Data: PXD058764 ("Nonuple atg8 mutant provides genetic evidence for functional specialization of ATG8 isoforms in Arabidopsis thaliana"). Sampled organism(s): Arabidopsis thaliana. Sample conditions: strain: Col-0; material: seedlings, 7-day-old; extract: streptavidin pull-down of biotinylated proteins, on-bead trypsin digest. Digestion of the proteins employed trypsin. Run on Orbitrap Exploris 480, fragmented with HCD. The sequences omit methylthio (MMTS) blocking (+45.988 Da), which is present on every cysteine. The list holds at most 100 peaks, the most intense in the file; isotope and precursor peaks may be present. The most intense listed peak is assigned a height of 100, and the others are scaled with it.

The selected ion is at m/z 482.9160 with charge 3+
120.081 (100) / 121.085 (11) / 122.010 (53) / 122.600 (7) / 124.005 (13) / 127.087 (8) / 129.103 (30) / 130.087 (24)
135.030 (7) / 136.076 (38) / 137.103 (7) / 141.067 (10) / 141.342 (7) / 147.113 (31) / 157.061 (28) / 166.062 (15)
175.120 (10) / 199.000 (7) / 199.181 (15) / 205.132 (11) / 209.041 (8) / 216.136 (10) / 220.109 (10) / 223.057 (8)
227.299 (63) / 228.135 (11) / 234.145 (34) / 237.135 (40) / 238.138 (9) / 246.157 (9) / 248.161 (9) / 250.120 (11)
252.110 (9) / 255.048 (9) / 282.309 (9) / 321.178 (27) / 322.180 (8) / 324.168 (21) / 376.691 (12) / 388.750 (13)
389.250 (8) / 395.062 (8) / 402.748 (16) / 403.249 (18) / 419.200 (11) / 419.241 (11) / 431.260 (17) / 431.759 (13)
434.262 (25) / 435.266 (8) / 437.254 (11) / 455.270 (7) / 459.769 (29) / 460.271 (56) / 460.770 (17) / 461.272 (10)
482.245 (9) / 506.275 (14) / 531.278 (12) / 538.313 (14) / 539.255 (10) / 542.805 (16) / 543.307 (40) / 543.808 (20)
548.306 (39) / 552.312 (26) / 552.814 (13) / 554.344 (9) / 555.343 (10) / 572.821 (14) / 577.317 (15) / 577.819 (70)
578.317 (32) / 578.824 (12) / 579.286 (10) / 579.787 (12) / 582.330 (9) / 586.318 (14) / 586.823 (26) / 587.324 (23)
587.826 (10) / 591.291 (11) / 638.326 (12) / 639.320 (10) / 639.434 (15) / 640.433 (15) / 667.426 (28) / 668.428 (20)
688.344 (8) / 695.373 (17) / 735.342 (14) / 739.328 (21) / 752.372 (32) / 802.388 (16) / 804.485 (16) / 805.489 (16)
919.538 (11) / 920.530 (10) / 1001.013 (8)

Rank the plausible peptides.
VHSLSNNFNLSSK
Confidence: very high, 99%

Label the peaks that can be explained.
147.113: y(1)
234.145: y(2)
321.178: y(3)
434.262: y(4)
548.306: y(5)
695.373: y(6)
237.135: b(2)
324.168: b(3)
437.254: b(4)
638.326: b(6)
752.372: b(7)
376.691: b(7)^2
129.103: y(1)-H2O
130.087: y(1)-NH3
216.136: y(2)-H2O
531.278: y(5)-NH3
419.241: b(4)-H2O
506.275: b(5)-H2O
735.342: b(7)-NH3
120.081: Imm-F
121.085: Imm-F M+1
238.138: b(2) M+1
322.180: y(3) M+1
435.266: y(4) M+1

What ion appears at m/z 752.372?
m/z 752.372 is identified as b(7), representing the first 7 residues (VHSLSNN), charge 1+.